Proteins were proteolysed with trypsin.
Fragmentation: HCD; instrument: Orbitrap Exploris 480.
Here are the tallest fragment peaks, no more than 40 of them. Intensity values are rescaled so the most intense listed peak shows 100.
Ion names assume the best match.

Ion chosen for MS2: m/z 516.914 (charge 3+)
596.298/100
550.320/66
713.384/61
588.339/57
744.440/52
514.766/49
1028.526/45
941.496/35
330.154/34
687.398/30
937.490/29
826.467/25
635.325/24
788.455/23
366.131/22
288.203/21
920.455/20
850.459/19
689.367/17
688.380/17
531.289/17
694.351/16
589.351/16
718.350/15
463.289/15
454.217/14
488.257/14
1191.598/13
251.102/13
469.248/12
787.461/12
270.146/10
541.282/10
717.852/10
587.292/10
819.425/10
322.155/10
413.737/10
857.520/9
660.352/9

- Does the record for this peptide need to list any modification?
  No, there is none to report.

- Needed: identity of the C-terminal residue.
  Lysine (K).

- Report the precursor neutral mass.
  Applying (m/z − 1.00728) × 3 yields 1547.720 Da.

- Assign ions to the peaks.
  463.289 y4, 550.320 y5, 713.384 y6, 826.467 y7, 413.737 y7^2, 941.496 y8, 1028.526 y9, 514.766 y9^2, 1191.598 y10, 596.298 y10^2, 717.852 y12^2, 587.292 y10-H2O^2, 251.102 int. YS, 366.131 int. YSD, 718.350 y12^2 iso1

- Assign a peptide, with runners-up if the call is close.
  * GGGWYSDLYSSTKK, probability 99%

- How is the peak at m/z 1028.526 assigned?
  m/z 1028.526, ion y9, the last 9 residues (SDLYSSTKK), charge 1+.

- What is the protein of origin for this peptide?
  Regulatory protein, FmdB family (MXAN_3699, Q1D637), residues 51 to 64.

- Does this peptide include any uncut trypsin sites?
  1; cleavage was missed after K13.